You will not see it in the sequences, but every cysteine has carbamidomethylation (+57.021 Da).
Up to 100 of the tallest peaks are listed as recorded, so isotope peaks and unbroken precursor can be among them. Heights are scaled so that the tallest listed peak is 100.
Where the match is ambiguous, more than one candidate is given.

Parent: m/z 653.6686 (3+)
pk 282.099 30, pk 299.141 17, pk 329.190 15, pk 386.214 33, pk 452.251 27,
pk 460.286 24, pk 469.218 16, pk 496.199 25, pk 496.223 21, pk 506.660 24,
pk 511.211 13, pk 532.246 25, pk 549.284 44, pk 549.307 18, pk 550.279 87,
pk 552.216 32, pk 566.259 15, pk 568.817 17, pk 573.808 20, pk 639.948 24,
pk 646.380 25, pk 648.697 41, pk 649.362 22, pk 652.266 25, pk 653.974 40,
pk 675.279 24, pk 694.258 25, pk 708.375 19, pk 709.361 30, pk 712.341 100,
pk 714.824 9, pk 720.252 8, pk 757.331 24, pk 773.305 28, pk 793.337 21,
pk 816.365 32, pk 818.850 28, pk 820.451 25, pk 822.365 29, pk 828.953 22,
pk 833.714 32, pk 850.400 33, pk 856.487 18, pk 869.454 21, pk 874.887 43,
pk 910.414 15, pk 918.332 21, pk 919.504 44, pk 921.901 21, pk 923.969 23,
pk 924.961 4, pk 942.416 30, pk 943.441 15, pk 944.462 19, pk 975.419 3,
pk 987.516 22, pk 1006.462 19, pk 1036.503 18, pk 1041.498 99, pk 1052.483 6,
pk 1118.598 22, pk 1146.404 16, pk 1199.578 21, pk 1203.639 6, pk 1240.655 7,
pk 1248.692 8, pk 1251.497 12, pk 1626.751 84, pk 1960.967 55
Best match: IVETHQPIVETYYGPGR
Estimated probability: 99%
Elemental formula: C89H135N23O27
Calculated monoisotopic mass: 1957.9898 Da
Error: -3.0 ppm
Bonds covered: 8 of 16
From protein: Conserved oligomeric Golgi complex subunit 4 (Cog4, Q8R1U1)
Organism: Mus musculus
Neutral mass: 1957.984 Da
Order not fixed by the main ion series: I1-Q6, P7-I8, P15-R17
Annotated peaks: [(329.190, "y3"), (386.214, "y4"), (532.246, "y5-NH3"), (549.284, "y5"), (573.808, "b10++"), (708.375, "b6"), (712.341, "y6"), (942.416, "y8"), (1041.498, "y9")]

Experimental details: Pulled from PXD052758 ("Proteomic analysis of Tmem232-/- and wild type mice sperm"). Organism of origin: Mus musculus. Conditions of this sample: material: sperm from caudal epididymis; time: 8 weeks old; multiplexed genotypes: Tmem232 knockout and wild type. The sample was digested using trypsin. Data acquired on timsTOF Pro. Charge deconvolution was applied to those fragments whose charge was readable.